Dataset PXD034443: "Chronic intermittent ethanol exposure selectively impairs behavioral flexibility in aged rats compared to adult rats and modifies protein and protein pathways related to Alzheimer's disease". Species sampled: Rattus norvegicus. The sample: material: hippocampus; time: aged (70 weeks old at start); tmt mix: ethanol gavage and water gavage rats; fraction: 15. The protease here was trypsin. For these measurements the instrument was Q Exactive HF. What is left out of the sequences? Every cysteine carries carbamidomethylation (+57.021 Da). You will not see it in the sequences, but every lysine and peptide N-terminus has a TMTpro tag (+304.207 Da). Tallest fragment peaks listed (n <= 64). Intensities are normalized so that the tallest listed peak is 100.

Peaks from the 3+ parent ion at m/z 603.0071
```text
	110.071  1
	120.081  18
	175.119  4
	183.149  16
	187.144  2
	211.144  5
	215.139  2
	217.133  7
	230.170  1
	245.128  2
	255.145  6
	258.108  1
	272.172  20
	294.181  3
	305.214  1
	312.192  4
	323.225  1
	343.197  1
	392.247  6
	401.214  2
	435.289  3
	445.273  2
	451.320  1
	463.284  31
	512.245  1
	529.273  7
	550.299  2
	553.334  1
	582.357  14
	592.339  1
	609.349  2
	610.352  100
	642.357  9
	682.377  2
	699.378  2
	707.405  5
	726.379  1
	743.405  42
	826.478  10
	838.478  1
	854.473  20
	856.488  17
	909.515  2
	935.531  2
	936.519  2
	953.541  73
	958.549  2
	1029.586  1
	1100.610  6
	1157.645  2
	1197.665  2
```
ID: SAFPFPITLQEPR
Probability: 0.99
PTMs: only the fixed ones | Precursor error: -0.3 ppm | Intensity explained: 97% | Backbone bonds with an ion: 12 of 12 | Protein match: Vinexin (Sorbs3, A6HTJ5) | Position in protein: 627-639 | Taxon: Rattus norvegicus | Measured neutral mass: 1805.999 Da
Peak annotations: y1 175.119, y2 272.172, y3 401.214, y4 529.273, y5 642.357, y6 743.405, y7 856.488, y8 953.541, y9 1100.610, y10 1197.665, b1 392.247, b2 463.284, b3 610.352, b4 707.405, b5 854.473, y2-NH3 255.145, y4-NH3 512.245, y6-NH3 726.379, y7-H2O 838.478, y8-H2O 935.531, y8-NH3 936.519, y12-H2O^2 699.378, b2-H2O 445.273, b3-H2O 592.339, a2 435.289, a3 582.357, a5 826.478, int. PI-CO 183.149, int. IT-CO 187.144, int. PI 211.144, int. IT 215.139, int. FP-CO 217.133, int. FP 245.128, int. QE 258.108, int. PIT-H2O 294.181, int. PIT 312.192, int. TLQ 343.197, int. PITLQ 553.334, int. PITLQE 682.377, immonium F 120.081, cleaved tag 305.214